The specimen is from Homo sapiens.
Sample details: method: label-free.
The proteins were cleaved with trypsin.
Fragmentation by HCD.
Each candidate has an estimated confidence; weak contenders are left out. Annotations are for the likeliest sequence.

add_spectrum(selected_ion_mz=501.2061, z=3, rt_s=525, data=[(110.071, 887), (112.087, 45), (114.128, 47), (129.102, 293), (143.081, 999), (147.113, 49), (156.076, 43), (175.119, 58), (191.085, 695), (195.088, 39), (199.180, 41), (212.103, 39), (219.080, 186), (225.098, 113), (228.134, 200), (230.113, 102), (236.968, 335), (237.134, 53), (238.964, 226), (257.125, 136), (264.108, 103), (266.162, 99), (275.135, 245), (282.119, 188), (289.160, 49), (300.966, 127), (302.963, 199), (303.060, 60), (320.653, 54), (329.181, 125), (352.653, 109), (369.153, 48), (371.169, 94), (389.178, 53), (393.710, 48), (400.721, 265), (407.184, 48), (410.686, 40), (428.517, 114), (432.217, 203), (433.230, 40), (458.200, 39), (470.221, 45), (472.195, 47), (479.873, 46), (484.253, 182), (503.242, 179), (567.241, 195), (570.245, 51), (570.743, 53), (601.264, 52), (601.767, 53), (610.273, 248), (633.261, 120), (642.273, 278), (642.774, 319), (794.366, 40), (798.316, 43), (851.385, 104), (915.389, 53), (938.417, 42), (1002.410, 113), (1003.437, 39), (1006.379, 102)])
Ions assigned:
175.119  y1 +R
289.160  y2 +N
567.241  y4 +MM(ox)
352.653  y5++ +H
915.389  y8 +GPG
458.200  y8++
1002.410  y9 +S
570.245  y10++ +H
642.273  y12++ +SG
428.517  y12+++
472.195  y13+++ +M
219.080  b2 +SM
798.316  b9
503.242  y4-CH4SO
320.653  y5-CH4SO++
610.273  y12-CH4SO++
633.261  y12-H2O++
191.085  a2
479.873  precursor-CH4SO+++
212.103  int GPG
264.108  int SGH-H2O
282.119  int SGH
369.153  int SGHS
110.071  Imm-H
112.087  Imm-R-NH3
570.743  y10++ isotope
642.774  y12++ isotope
ID: SMSGHSGPGHMM(ox)NR (55%); SMSGHSGPGHM(ox)MNR (45%)
Protein match: Scaffold attachment factor B1 (SAFB, Q15424) | Measured neutral mass: 1500.596 Da